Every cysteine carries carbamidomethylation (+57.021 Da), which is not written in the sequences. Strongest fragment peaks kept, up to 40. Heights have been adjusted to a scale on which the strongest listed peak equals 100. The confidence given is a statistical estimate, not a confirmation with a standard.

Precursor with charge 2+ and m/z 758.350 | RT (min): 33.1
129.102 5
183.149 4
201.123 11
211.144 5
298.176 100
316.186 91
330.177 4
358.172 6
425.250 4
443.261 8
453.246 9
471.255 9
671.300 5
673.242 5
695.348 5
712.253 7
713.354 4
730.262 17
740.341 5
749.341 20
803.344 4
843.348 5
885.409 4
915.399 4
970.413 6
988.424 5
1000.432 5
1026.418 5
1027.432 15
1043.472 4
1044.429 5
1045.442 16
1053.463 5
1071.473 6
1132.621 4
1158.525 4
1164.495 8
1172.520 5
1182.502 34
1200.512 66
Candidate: GVGGSLGGGAGDDAEPLS
Match probability: 90%
Modifications: none
Molecular formula: C61H98N18O27
Theoretical neutral mass: 1514.6849 Da
Bond coverage: 8 of 17
Measured neutral mass: 1514.685 Da
Peak identities: 316.19 is y3 +PLS; 803.34 is y8; 988.42 is y11 +GGA; 1045.44 is y12 +G; 1158.53 is y13 +L; 358.17 is b5; 471.26 is b6 +L; 713.35 is b10; 885.41 is b12 +GD; 1000.43 is b13 +D; 1071.47 is b14 +A; 1200.51 is b15 +E; 201.12 is y2-H2O; 298.18 is y3-H2O; 970.41 is y11-H2O; 1027.43 is y12-H2O; 453.25 is b6-H2O; 695.35 is b10-H2O; 1053.46 is b14-H2O; 1182.50 is b15-H2O; 129.10 is a2; 330.18 is a5; 443.26 is a6; 1043.47 is a14; 1172.52 is a15; 749.34 is precursor-H2O^2; 183.15 is int. PL-CO; 211.14 is int. PL

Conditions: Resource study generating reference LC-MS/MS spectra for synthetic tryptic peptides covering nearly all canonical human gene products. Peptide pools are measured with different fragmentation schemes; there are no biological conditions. Recorded for this sample: run type: standard. For these spectra the fragmentation method was HCD. Origin: chemical peptide synthesis.